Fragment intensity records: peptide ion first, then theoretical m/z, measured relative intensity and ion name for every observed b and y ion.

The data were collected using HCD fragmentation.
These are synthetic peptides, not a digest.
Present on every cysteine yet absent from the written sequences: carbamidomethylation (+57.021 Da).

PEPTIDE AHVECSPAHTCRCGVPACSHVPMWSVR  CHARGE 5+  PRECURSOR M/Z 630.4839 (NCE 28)
'175.12','5.1' = y1;
'209.10','39.8' = b2;
'308.17','8.4' = b3;
'361.22','2.1' = y3;
'388.20','35.2' = y6^2;
'437.21','1.5' = b4;
'437.73','3.7' = y7^2;
'495.22','2.0' = b9^2;
'547.30','13.4' = y4;
'574.91','4.7' = b15^3;
'597.24','2.1' = b5;
'678.34','6.3' = y5;
'684.28','10.2' = b6;
'684.29','10.2' = b18^3;
'713.30','7.4' = b19^3;
'713.84','6.0' = y12^2;
'720.66','2.0' = y18^3;
'758.98','9.4' = b20^3;
'766.35','5.7' = y19^3;
'775.39','100.0' = y6;
'792.01','3.3' = b21^3;
'822.38','6.0' = y21^3;
'851.39','2.9' = y22^3;
'874.46','5.0' = y7;
'904.73','4.6' = y23^3;
'1069.44','3.6' = b19^2

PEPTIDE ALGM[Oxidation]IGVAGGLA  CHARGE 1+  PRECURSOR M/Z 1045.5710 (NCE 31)
'242.15','23.3' = b3;
'388.22','19.9' = y5;
'389.19','100.0' = b4;
'502.27','34.8' = b5;
'559.29','31.4' = b6;
'658.36','47.5' = b7;
'729.40','28.0' = b8;
'843.44','38.4' = b10

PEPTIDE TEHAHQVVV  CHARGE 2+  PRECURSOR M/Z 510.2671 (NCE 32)
'118.09','5.1' = y1;
'217.15','15.9' = y2;
'231.10','6.0' = b2;
'288.63','0.9' = b5^2;
'352.66','100.0' = b6^2;
'368.16','4.2' = b3;
'402.19','49.1' = b7^2;
'439.19','5.6' = b4;
'451.73','5.7' = b8^2;
'576.25','20.2' = b5;
'581.34','1.3' = y5;
'652.38','0.9' = y6;
'704.31','36.4' = b6;
'789.44','2.4' = y7;
'803.38','26.3' = b7;
'902.45','4.1' = b8

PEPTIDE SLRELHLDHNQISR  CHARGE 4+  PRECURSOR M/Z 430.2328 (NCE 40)
'175.12','43.0' = y1;
'179.12','0.5' = b3^2;
'201.12','9.3' = b2;
'243.64','3.0' = b4^2;
'262.15','100.0' = y2;
'322.18','1.5' = b8^3;
'357.22','31.3' = b3;
'367.86','3.1' = b9^3;
'368.71','24.3' = b6^2;
'375.24','41.3' = y3;
'377.70','6.6' = y6^2;
'405.88','5.7' = b10^3;
'411.55','3.2' = y10^3;
'425.25','3.7' = b7^2;
'435.21','3.3' = y7^2;
'482.76','35.7' = b8^2;
'486.26','62.9' = b12^3;
'486.27','62.9' = b4;
'491.76','2.4' = y8^2;
'503.29','20.0' = y4;
'551.29','12.2' = b9^2;
'560.29','1.5' = y9^2;
'599.35','34.2' = b5;
'608.32','6.4' = b10^2;
'617.34','20.8' = y5;
'736.41','20.9' = b6;
'754.40','5.4' = y6;
'849.49','6.8' = b7;
'869.42','3.9' = y7;
'964.52','26.4' = b8;
'982.51','0.9' = y8

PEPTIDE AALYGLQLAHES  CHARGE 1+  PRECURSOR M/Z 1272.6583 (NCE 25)
'256.17','1.7' = b3;
'372.15','24.4' = y3;
'443.19','15.3' = y4;
'476.25','6.7' = b5;
'556.27','26.5' = y5;
'589.33','17.5' = b6;
'684.33','20.3' = y6;
'717.39','28.9' = b7;
'797.42','7.2' = y7;
'830.48','40.0' = b8;
'854.44','19.1' = y8;
'901.51','45.9' = b9;
'1017.50','13.7' = y9;
'1038.57','62.6' = b10;
'1130.58','11.1' = y10;
'1167.62','100.0' = b11